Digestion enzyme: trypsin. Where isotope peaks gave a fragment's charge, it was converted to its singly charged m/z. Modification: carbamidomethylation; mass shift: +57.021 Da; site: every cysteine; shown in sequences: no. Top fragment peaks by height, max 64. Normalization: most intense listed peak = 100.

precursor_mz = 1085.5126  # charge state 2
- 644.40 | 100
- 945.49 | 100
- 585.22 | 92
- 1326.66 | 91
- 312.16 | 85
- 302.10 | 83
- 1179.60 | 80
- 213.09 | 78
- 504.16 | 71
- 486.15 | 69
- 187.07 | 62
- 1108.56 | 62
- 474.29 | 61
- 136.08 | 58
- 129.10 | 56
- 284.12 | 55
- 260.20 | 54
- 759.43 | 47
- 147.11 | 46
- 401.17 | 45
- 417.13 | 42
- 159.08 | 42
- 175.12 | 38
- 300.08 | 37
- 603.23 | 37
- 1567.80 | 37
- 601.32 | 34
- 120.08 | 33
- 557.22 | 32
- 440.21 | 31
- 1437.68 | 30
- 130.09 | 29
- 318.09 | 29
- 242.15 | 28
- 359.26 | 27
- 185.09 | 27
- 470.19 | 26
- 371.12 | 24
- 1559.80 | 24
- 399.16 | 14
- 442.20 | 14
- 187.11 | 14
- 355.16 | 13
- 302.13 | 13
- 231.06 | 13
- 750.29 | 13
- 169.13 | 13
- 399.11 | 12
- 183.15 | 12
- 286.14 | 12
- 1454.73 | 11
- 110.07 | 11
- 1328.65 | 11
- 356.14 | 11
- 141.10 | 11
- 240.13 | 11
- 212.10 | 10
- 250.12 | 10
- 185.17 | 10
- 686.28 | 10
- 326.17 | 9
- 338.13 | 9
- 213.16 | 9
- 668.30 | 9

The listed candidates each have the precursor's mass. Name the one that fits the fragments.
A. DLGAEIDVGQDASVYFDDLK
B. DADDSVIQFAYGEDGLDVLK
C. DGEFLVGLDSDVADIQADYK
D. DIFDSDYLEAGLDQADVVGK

The peptide is DADDSVIQFAYGEDGLDVLK (B). The counts of b and y ions that match are 3 for A, 17 for B, 2 for C and 2 for D.

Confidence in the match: very high
Peak assignments: 120.08: imm. F; 129.10: y(1)-H2O; 130.09: y(1)-NH3; 136.08: imm. Y; 147.11: y(1); 159.08: a(2); 185.17: int(VI-CO); 187.07: b(2); 187.11: int(SV); 213.16: int(VI); 231.06: int(DD); 242.15: int(IQ); 260.20: y(2); 284.12: int(DSV-H2O); 286.14: int(DGL); 300.08: int(DDS-H2O); 302.10: b(3); 302.13: int(DSV); 318.09: int(DDS); 359.26: y(3); 399.11: b(4)-H2O; 401.17: int(DGLD); 417.13: b(4); 474.29: y(4); 486.15: b(5)-H2O; 504.16: b(5); 585.22: b(6)-H2O; 603.23: b(6); 644.40: y(6); 759.43: y(7); 945.49: y(9); 1108.56: y(10); 1179.60: y(11); 1326.66: y(12); 1437.68: y(13)-NH3; 1454.73: y(13); 1567.80: y(14)